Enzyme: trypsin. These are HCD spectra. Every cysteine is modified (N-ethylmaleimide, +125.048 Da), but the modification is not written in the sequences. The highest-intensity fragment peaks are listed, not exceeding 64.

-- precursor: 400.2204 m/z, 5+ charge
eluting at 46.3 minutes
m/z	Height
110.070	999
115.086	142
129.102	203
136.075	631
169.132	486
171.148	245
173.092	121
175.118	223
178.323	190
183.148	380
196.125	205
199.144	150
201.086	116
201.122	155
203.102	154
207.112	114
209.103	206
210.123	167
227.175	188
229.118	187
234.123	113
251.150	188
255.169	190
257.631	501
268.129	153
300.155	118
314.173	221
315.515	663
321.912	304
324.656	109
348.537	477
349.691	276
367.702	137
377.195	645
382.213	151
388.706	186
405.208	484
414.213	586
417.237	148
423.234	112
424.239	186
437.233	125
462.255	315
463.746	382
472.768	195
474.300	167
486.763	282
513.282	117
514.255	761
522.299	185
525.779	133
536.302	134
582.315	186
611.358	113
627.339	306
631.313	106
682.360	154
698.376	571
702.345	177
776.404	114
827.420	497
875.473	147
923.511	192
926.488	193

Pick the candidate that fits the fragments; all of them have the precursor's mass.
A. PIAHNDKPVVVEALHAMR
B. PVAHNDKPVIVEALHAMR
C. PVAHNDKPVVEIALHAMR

PIAHNDKPVVVEALHAMR (A). Tally of matched b and y ions: 20 for A, 13 for B and 8 for C.

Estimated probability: 99%
Peak annotations:
immonium H 110.070
int. VV-CO 171.148
int. EA-CO 173.092
y1 175.118
a2 183.148
int. VV 199.144
int. EA 201.086
int. VE-CO 201.122
int. AH 209.103
b4(2+) 210.123
int. VE 229.118
int. LH 251.150
y4(2+) 257.631
int. VEA 300.155
y5(2+) 314.173
b6(2+) 324.656
y6(2+) 349.691
y3 377.195
b7(2+) 388.706
y7-H2O(2+) 405.208
y7(2+) 414.213
b8(2+) 437.233
y8(2+) 463.746
b9(2+) 486.763
y9(2+) 513.282
y4 514.255
b10(2+) 536.302
y5 627.339
y6 698.376
b7 776.404
y7 827.420
y8 926.488